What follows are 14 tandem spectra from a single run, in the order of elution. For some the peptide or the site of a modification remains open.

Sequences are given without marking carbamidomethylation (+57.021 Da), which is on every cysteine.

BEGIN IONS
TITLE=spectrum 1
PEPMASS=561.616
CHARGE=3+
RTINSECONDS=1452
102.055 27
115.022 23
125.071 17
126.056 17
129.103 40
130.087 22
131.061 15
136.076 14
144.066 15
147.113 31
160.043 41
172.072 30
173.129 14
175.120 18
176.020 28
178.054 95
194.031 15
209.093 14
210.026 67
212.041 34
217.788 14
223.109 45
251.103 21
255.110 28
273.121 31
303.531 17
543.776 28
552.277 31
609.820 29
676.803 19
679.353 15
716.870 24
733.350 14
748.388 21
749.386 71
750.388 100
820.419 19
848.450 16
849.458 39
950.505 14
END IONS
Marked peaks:
y1 +K	147.11
y10(2+)	609.82
y12(2+) +VD	716.87
b2 +SY	251.10
b11(2+)	676.80
b12(2+) +L	733.35
y1-18	129.10
y1-17	130.09
a2	223.11
E immonium	102.06
Y immonium	136.08
Peptide call: SYVDHRHEQAELAK
Assignment confidence: 90%
Mods: none | Formula: C72H111N23O24

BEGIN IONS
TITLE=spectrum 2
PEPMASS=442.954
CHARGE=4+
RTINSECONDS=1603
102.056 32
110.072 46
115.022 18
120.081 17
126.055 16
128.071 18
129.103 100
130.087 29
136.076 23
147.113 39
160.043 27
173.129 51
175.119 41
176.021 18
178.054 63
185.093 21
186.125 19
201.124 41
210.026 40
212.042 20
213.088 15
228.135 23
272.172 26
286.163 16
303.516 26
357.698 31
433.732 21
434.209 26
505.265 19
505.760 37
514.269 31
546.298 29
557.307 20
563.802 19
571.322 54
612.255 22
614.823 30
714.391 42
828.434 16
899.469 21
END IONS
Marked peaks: none made
Peptide call: none found

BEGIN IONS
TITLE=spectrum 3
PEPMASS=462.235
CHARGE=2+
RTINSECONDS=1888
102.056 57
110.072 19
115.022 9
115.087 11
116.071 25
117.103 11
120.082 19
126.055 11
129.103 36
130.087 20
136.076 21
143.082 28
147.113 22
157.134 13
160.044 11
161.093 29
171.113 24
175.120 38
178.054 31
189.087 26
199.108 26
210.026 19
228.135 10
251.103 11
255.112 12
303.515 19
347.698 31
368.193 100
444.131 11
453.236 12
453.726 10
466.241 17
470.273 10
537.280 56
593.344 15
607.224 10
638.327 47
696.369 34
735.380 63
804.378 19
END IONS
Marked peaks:
y1 +R	175.12
y4 +SFG	466.24
y5 +A	537.28
y6 +T	638.33
y7 +P	735.38
y7(2+)	368.19
b2 +ST	189.09
a2	161.09
internal-TP-28	171.11
internal-TP	199.11
F immonium	120.08
Peptide call: STPTASFGR
Assignment confidence: 90%
Mods: none | Formula: C39H62N12O14

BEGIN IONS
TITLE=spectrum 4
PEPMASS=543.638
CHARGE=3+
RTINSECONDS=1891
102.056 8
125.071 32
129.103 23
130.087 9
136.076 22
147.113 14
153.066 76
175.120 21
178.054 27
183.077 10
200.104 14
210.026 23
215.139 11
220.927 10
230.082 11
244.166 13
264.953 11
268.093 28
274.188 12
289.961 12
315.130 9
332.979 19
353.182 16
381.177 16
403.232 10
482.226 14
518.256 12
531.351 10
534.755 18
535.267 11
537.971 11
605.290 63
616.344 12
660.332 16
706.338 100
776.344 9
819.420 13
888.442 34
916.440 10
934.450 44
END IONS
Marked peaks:
y1 +K	147.11
y5	531.35
y1-18	129.10
y1-17	130.09
a1	102.06
a2	215.14
precursor-17(3+)	537.97
Peptide call: EIDRENNKVILSAK
Assignment confidence: 60%
Competing matches: anything else 40%

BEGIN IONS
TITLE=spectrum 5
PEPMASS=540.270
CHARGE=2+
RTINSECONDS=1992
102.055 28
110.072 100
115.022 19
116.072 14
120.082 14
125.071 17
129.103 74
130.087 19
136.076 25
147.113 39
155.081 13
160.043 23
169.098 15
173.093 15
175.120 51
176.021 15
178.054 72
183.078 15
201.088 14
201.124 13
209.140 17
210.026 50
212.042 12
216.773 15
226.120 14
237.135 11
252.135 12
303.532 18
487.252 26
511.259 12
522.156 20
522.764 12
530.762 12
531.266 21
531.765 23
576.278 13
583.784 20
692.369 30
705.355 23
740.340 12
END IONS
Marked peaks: none made
Peptide call: no peptide assigned

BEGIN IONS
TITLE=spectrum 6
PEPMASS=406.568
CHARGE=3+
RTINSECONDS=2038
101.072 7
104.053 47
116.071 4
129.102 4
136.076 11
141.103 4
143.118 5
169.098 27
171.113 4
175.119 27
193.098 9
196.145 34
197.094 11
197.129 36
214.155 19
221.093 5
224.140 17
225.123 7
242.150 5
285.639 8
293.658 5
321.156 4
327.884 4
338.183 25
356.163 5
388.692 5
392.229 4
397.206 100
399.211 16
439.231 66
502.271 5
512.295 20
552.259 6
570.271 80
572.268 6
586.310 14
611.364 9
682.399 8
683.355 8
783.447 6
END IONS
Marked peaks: none made
Peptide call: no peptide assigned

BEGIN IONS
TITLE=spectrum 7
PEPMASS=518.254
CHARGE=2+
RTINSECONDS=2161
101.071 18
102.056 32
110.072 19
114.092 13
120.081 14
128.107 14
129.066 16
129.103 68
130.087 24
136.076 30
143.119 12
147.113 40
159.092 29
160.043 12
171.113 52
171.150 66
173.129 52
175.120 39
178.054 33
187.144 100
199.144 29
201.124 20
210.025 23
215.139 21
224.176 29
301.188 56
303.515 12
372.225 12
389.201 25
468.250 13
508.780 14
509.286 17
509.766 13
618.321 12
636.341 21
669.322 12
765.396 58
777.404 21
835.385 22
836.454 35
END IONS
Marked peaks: none made
Peptide call: not identified

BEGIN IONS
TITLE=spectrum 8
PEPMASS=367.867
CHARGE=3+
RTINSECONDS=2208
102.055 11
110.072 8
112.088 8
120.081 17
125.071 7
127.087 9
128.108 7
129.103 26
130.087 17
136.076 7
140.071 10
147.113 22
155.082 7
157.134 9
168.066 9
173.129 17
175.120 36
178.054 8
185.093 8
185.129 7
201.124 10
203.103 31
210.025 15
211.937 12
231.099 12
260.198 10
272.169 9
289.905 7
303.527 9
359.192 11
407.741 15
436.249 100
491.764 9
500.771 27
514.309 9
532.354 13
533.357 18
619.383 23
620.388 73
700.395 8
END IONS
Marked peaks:
y1 +R	175.12
y6(2+)	407.74
y7(2+) +G	436.25
y8(2+) +E	500.77
b2 +TE	231.10
y4-17	514.31
y5-17	700.40
y8-18(2+)	491.76
a2	203.10
E immonium	102.06
R-17 immonium	112.09
Peptide call: TEGPWSIRR
Assignment confidence: 90%
Mods: none | Formula: C48H76N16O14

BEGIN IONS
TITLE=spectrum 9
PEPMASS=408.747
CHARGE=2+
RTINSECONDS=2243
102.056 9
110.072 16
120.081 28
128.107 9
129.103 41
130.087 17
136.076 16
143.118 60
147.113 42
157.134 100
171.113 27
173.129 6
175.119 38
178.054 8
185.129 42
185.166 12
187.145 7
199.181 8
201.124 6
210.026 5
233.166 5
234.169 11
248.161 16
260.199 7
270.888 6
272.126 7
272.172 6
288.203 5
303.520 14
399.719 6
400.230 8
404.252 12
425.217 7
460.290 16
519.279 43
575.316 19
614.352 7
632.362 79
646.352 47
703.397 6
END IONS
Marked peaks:
y1 +K	147.11
y2 +T	248.16
y4 +GV	404.25
y5 +D	519.28
y6 +L	632.36
b2 +AL	185.13
y1-18	129.10
y1-17	130.09
y6-18	614.35
a2	157.13
precursor-17(2+)	400.23
internal-VT-28	173.13
internal-VT	201.12
internal-DGV	272.13
Peptide call: ALLDGVTK
Assignment confidence: 90%
Mods: none | Formula: C36H65N9O12

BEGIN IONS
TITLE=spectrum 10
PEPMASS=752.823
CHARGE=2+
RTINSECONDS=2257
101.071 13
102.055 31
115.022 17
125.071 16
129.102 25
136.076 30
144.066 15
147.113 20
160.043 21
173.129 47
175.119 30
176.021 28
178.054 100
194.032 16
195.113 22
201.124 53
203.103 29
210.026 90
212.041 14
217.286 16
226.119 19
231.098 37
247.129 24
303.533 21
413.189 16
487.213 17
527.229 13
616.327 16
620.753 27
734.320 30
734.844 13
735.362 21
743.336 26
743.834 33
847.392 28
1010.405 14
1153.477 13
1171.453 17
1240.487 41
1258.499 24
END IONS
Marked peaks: none made
Peptide call: not identified

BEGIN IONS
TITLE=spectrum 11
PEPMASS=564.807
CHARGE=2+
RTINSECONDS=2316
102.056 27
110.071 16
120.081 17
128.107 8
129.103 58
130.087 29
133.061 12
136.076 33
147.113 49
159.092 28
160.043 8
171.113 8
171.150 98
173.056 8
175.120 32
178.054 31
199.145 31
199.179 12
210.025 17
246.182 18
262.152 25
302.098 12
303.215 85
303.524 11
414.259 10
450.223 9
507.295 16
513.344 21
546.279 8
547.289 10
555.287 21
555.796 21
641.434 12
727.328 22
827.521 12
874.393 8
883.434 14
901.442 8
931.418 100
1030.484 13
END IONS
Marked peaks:
y1 +K	147.11
y2 +V	246.18
y5 +GPI	513.34
y6 +K	641.43
y7 +W	827.52
y7(2+)	414.26
y9(2+) +GE	507.30
b2 +DG	173.06
b3 +E	302.10
b8	883.43
y1-18	129.10
y1-17	130.09
precursor-18(2+)	555.80
E immonium	102.06
W immonium	159.09
Peptide call: DGEWKGPIVK
Assignment confidence: 98%
Mods: none | Formula: C52H81N13O15

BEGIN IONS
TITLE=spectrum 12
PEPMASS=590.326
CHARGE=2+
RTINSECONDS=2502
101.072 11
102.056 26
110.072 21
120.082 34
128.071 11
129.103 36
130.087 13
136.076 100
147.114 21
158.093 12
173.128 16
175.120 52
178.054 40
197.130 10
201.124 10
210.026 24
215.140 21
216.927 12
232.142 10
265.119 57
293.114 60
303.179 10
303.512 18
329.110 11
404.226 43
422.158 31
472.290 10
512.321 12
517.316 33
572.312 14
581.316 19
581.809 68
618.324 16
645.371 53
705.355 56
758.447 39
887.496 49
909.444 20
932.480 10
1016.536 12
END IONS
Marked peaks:
y1 +R	175.12
b4	512.32
y1-17	158.09
precursor-18(2+)	581.32
precursor-17(2+)	581.81
E immonium	102.06
Y immonium	136.08
Peptide call: RLIEIGCYR
Assignment confidence: 40%
Competing matches: anything else 60%
Likely also present: YEELQITAGR (2+), giving y2 232.14, b2 293.11, y3 303.18, y4 404.23, b3 422.16, y6 645.37, y7 758.45, y8 887.50, y9 1016.54

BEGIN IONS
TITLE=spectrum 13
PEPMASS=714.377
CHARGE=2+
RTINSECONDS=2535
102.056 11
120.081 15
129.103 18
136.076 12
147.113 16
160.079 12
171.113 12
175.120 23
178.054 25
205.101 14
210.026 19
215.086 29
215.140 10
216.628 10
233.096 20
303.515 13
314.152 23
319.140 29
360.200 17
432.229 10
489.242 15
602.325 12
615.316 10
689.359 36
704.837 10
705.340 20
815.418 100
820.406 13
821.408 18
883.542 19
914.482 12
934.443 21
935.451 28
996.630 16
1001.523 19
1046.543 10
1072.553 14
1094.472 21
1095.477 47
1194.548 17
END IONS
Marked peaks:
y1 +R	175.12
y8	815.42
y9 +V	914.48
y10 +S	1001.52
y11 +A	1072.55
b2 +LG	171.11
b10-17	821.41
Peptide call: LGGQASVPGAAGTWR
Assignment confidence: 90%
Mods: none | Formula: C62H98N20O19
Likely also present: MTVCNMSIEGGAR (2+), giving b2 233.10, y4 360.20, y5 489.24, y6 602.33, y7 689.36, y9 934.44, y10 1094.47

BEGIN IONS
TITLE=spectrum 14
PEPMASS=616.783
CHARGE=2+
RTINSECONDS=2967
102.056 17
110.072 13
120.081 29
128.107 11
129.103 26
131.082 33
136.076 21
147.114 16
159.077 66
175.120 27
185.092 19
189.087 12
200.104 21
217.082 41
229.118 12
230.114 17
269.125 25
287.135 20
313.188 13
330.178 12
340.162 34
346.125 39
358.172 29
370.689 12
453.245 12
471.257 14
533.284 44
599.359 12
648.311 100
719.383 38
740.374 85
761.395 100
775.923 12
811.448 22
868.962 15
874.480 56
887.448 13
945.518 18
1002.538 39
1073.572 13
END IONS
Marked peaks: none made
Peptide call: not identified

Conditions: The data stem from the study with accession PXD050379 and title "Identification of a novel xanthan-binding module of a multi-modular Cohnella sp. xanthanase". The sample was sourced from Cohnella sp. The sample: strain: 56 VKM B-36720; genome: JAZDQE000000000; material: culture supernatant (secretome); extract: in-gel tryptic digest. Protein cleavage by trypsin. The peptide ions were fragmented by HCD; the mass spectrometer was Q Exactive HF.